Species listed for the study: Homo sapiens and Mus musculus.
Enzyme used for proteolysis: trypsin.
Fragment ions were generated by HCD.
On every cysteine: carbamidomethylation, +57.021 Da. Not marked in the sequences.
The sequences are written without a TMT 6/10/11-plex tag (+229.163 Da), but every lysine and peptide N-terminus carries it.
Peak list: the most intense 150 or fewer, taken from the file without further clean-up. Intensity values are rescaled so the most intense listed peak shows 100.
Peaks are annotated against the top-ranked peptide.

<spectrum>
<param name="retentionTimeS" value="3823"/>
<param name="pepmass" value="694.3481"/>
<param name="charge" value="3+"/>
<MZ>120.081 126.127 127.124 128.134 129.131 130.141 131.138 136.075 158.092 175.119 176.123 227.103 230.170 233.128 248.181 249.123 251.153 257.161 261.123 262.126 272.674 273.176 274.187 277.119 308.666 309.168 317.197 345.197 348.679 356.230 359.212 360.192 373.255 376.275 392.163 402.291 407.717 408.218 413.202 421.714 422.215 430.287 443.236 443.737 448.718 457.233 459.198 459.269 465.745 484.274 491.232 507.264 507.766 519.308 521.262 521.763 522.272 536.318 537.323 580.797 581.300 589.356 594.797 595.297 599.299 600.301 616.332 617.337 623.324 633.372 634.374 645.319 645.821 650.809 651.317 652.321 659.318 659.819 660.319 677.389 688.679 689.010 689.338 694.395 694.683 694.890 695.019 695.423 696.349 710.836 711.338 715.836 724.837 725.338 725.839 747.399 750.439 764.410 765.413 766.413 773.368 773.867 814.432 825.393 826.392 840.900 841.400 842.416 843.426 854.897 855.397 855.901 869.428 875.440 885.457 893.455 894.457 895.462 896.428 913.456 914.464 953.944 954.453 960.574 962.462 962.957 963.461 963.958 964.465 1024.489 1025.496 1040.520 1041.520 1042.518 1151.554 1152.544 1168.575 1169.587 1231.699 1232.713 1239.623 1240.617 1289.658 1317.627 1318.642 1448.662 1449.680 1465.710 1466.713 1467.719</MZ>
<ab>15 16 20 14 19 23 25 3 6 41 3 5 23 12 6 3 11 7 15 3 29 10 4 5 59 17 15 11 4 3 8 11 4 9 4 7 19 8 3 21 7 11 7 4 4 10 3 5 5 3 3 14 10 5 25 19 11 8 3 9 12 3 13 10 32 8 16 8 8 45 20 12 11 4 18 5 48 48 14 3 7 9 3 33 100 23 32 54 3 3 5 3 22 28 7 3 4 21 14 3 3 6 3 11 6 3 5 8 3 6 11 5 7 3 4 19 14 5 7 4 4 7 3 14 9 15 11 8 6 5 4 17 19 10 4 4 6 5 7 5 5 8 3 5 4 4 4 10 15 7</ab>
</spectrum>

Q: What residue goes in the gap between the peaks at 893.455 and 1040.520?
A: A difference of 147.065 is observed; it matches phenylalanine (F), residue mass 147.068.

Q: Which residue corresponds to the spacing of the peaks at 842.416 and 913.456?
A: The step is 71.040; alanine (A) has residue mass 71.037 and matches it.

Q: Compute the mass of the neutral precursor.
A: Subtract 1.00728 from the m/z and multiply the result by 3: 2080.022 Da.

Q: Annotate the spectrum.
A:
175.12 y1 +R
274.19 y2 +V
373.26 y3 +V
536.32 y4 +Y
633.37 y5 +P
764.41 y6 +M
893.46 y7 +E
1040.52 y8 +F
1168.58 y9 +Q
1239.62 y10 +A
1465.71 y12 +PE
345.20 b1 +D
251.15 b2(2+) +R
308.67 b3(2+) +D
842.42 b5 +PE
421.71 b5(2+)
913.46 b6 +A
457.23 b6(2+)
1041.52 b7 +Q
521.26 b7(2+)
594.80 b8(2+) +F
1317.63 b9 +E
659.32 b9(2+)
1448.66 b10 +M
724.84 b10(2+)
773.37 b11(2+) +P
854.90 b12(2+) +Y
158.09 y1-NH3
257.16 y2-NH3
356.23 y3-NH3
875.44 y7-H2O
1151.55 y9-NH3
484.27 b2-NH3
599.30 b3-NH3
696.35 b4-NH3
348.68 b4-NH3(2+)
825.39 b5-NH3
413.20 b5-NH3(2+)
896.43 b6-NH3
448.72 b6-NH3(2+)
1024.49 b7-NH3
650.81 b9-NH3(2+)
715.84 b10-H2O(2+)
814.43 a5
688.68 precursor-NH3(3+)
227.10 internal PE
233.13 internal PY-CO
249.12 internal FE-CO
261.12 internal PY
277.12 internal FE
360.19 internal PYV
392.16 internal MPY
491.23 internal MPYV
120.08 imm F
136.08 imm Y
230.17 tag ion
126.13 reporter ion
127.12 reporter ion
128.13 reporter ion
129.13 reporter ion
130.14 reporter ion
131.14 reporter ion
176.12 y1 isotope
262.13 internal PY isotope
309.17 b3(2+) isotope
422.22 b5(2+) isotope
521.76 b7(2+) isotope
537.32 y4 isotope
595.30 b8(2+) isotope
600.30 b3-NH3 isotope
634.37 y5 isotope
659.82 b9(2+) isotope
660.32 b9(2+) 2nd isotope
689.01 precursor-NH3(3+) isotope
689.34 precursor-NH3(3+) 2nd isotope
725.34 b10(2+) isotope
725.84 b10(2+) 2nd isotope
765.41 y6 isotope
766.41 y6 2nd isotope
826.39 b5-NH3 isotope
843.43 b5 isotope
855.40 b12(2+) isotope
855.90 b12(2+) 2nd isotope
894.46 y7 isotope
895.46 y7 2nd isotope
914.46 b6 isotope
1025.50 b7-NH3 isotope
1042.52 b7 isotope
1169.59 y9 isotope
1466.71 y12 isotope
1467.72 y12 2nd isotope

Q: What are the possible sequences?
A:
1) DRDPEAQFEMPYVVR (99%)